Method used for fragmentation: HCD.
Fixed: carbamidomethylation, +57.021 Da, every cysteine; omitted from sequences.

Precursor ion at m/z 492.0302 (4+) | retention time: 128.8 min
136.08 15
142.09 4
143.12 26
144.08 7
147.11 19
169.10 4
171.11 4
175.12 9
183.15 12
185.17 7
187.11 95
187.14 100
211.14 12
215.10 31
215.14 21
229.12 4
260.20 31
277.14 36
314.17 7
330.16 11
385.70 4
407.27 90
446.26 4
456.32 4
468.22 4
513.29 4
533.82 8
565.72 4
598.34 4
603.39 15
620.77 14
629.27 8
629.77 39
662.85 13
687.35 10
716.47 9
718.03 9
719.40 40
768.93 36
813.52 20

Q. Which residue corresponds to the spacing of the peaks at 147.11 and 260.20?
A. The difference is 113.09, which corresponds to leucine or isoleucine (L/I), residue mass 113.08.

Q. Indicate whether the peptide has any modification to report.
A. None.

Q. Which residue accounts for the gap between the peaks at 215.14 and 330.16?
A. Observed difference: 115.02. Matching residue: aspartate (D). Residue mass: 115.03.

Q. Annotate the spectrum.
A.
mz,ion
147.11,y1
260.20,y2
446.26,y4
533.82,y9++
598.34,y10++
662.85,y11++
719.40,y12++
768.93,y13++
215.14,b2
330.16,b3
187.14,a2
314.17,int. DVV

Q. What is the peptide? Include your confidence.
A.
1. TLDVVLEEHLKEIADLK (0.99)

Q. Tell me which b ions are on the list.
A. b2 and b3.

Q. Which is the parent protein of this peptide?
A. HEAT repeat-containing protein 1 (HEATR1, Q9H583), residues 439 to 455.